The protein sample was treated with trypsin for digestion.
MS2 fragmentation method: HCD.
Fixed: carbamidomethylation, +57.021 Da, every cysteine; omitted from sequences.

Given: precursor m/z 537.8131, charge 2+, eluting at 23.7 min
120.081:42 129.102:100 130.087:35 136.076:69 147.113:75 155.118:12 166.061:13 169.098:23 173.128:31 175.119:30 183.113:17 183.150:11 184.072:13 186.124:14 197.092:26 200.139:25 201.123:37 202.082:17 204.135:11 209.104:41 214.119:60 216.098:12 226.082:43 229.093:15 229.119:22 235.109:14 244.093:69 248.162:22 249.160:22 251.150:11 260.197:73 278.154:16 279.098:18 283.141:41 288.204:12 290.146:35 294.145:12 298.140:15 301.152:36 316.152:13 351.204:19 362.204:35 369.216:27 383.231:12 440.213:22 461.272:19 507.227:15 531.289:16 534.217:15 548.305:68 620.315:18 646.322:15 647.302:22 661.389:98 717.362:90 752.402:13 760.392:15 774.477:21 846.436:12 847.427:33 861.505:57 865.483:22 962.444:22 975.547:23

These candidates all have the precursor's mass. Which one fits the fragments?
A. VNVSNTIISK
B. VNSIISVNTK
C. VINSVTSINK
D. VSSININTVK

Answer: B
Matching b and y ions: 4 for A, 11 for B, 4 for C and 3 for D.

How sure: firm, 99%
Assigned peaks: y1-H2O = 129.102; y1-NH3 = 130.087; y1 = 147.113; a2 = 186.124; b2-NH3 = 197.092; b2 = 214.119; y2 = 248.162; b3-H2O = 283.141; b3 = 301.152; y3 = 362.204; y4 = 461.272; y5 = 548.305; y6 = 661.389; y7 = 774.477; y8 = 861.505; y9 = 975.547